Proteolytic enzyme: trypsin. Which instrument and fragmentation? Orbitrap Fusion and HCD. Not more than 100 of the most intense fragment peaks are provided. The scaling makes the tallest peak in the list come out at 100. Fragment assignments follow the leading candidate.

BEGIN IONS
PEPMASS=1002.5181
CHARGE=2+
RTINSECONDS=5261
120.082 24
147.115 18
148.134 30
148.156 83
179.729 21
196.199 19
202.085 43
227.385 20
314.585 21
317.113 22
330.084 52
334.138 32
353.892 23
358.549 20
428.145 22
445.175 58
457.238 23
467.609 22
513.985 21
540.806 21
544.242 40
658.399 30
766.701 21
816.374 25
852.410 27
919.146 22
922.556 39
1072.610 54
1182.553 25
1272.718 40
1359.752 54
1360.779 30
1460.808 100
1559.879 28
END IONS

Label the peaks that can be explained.
- 147.115: y1
- 202.085: b2
- 317.113: b3
- 428.145: b4-17
- 445.175: b4
- 544.242: b5
- 658.399: y6
- 1072.610: y10
- 1272.718: y12
- 1359.752: y13
- 1460.808: y14
- 1559.879: y15

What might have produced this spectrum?
#1 NSDQVTSTVDSVLNQGVLK, probability 90%

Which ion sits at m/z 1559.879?
m/z: 1559.879 | Ion: y15 | Description: the last 15 residues (VTSTVDSVLNQGVLK), charge 1+

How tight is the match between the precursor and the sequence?
Against the calculated m/z of 1002.5158, the error is +2.3 ppm.

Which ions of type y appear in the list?
y1, y6, y10, y12, y13, y14 and y15.